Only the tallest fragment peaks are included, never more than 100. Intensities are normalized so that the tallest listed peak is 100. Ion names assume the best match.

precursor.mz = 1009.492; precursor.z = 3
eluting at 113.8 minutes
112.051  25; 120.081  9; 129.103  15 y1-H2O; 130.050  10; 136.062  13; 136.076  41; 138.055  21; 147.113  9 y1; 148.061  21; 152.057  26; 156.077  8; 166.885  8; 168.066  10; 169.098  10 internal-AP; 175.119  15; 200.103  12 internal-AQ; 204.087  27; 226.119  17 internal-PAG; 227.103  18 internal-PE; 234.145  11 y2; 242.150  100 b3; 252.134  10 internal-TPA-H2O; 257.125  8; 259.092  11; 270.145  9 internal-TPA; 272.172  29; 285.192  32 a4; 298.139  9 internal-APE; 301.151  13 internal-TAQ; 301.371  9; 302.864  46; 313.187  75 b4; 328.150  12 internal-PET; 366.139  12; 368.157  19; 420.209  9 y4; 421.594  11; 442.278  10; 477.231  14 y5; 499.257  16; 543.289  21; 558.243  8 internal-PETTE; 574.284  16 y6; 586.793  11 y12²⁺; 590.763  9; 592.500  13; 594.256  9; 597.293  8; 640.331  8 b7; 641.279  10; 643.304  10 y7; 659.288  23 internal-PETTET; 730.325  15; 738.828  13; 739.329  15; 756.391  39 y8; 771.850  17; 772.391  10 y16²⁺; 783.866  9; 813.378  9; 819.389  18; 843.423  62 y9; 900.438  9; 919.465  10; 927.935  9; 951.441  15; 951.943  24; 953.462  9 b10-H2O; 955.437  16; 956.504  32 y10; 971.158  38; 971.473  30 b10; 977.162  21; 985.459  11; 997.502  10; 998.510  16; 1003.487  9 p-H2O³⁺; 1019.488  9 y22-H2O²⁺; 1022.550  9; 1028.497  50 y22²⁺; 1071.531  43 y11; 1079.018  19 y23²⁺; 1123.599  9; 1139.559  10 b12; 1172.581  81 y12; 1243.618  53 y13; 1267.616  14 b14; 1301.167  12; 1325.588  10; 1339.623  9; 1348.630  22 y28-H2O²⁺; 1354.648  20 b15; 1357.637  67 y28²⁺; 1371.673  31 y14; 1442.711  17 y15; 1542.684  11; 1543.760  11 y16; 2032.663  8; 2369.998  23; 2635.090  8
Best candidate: AGLAPETTETPAGASETAQATDLSLS(-18.01)PGGESK
Match probability: 90%
Modified residues: dehydration on S26; Bonds covered: 23 of 31; Source protein: Proline-rich transmembrane protein 2 (PRRT2, Q7Z6L0); Position in protein: 65-96; Protein's organism: Homo sapiens

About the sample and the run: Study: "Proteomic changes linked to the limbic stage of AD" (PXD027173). Source organism: Homo sapiens. Conditions of this sample: material: brain tissue, entorhinal cortex; clinical group: Alzheimer's disease (Braak stage III-IV); extract: Fe(III)-IMAC phosphopeptide enrichment. The proteins had been digested by trypsin. Mass spectrometer: Q Exactive HF. Fragmentation method: HCD.